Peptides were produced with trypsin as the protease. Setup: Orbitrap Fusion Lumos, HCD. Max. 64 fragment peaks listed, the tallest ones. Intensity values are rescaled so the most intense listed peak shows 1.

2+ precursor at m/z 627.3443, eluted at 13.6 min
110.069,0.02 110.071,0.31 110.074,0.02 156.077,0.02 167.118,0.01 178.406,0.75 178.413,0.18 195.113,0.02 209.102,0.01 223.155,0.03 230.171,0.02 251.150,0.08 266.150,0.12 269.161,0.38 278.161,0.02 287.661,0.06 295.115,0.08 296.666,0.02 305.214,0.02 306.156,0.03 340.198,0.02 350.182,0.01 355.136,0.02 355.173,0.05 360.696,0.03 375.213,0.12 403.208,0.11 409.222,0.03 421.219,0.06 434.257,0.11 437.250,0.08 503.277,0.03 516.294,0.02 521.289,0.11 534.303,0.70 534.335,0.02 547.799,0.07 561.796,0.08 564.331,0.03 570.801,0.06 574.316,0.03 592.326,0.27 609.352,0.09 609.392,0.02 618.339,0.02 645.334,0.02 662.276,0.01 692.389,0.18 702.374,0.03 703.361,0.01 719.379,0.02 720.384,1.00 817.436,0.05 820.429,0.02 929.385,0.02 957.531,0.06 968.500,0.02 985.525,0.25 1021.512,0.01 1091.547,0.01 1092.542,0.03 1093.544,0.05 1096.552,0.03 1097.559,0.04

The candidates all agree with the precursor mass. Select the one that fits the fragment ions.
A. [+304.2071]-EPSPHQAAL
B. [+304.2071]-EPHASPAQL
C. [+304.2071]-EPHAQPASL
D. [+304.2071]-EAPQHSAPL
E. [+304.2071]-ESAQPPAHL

Option E, [+304.2071]-ESAQPPAHL.

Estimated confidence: 99%
Assignments: y2+ 269.16 | y3+ 340.20 | y4+ 437.25 | y5+ 534.30 | y8+ 820.43 | b1+ 434.26 | b2+ 521.29 | b3+ 592.33 | b4+ 720.38 | b5+ 817.44 | b7+ 985.53 | b8++ 561.80 | y2-H2O+ 251.15 | y6-NH3+ 645.33 | b2-H2O+ 503.28 | b3-H2O+ 574.32 | b4-H2O+ 702.37 | b4-NH3+ 703.36 | b7-NH3+ 968.50 | a3+ 564.33 | a4+ 692.39 | a7+ 957.53 | prec-H2O++ 618.34 | int. PP-CO 167.12 | int. PP 195.11 | int. AH 209.10 | int. PPA 266.15 | int. PAH 306.16 | int. PPAH 403.21 | imm H 110.07 | whole tag 305.21